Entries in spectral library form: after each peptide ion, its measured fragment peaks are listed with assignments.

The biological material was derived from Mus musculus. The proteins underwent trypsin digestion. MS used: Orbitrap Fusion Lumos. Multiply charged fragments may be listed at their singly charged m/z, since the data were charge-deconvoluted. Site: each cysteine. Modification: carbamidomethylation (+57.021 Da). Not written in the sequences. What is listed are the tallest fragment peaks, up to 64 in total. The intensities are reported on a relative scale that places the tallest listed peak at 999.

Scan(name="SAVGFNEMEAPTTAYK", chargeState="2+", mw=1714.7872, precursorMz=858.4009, ions={
    120.081: (73, "imm. F"),
    131.081: (69, "a(2)"),
    136.076: (33, "imm. Y"),
    147.112: (62, "y(1)"),
    159.076: (149, "b(2)"),
    177.102: 34,
    213.123: 64,
    216.097: (24, "int NE-CO"),
    244.092: (55, "int NE"),
    258.144: (120, "b(3)"),
    261.120: 87,
    297.155: (79, "b(4)-H2O"),
    310.175: (119, "y(2)"),
    315.165: (172, "b(4)"),
    319.139: (50, "int GFN"),
    345.155: 49,
    360.191: 65,
    363.165: 40,
    381.212: (99, "y(3)"),
    416.227: 23,
    417.210: 40,
    418.207: (40, "int VGFN"),
    434.239: (123, "a(5)"),
    444.224: (47, "b(5)-H2O"),
    448.182: (58, "int GFNE"),
    462.233: (68, "b(5)"),
    482.260: (77, "y(4)"),
    489.209: 24,
    502.227: 31,
    507.218: 25,
    530.224: 26,
    534.253: (32, "int PTTAY"),
    547.251: 39,
    559.249: (58, "b(6)-NH3"),
    576.278: (30, "b(6)"),
    583.307: (25, "y(5)"),
    642.287: 28,
    662.349: (28, "y(6)-H2O"),
    670.281: 86,
    680.360: (913, "y(6)"),
    687.306: (37, "b(7)-H2O"),
    688.293: (91, "b(7)-NH3"),
    705.318: (106, "b(7)"),
    751.397: (687, "y(7)"),
    779.299: 24,
    849.401: (24, "parent-H2O(2+)"),
    849.892: (46, "parent-NH3(2+)"),
    850.413: 33,
    862.428: (79, "y(8)-H2O"),
    878.371: 25,
    880.439: (732, "y(8)"),
    1011.479: (962, "y(9)"),
    1019.421: 39,
    1036.436: (42, "b(10)"),
    1122.510: (104, "y(10)-H2O"),
    1140.521: (569, "y(10)"),
    1237.539: (96, "y(11)-NH3"),
    1254.564: (999, "y(11)"),
    1401.631: (277, "y(12)"),
    1441.633: (81, "y(13)-NH3"),
    1458.653: (774, "y(13)"),
    1540.704: (67, "y(14)-NH3"),
    1557.725: (126, "y(14)"),
    1680.751: 31
})
Estimated confidence: 99%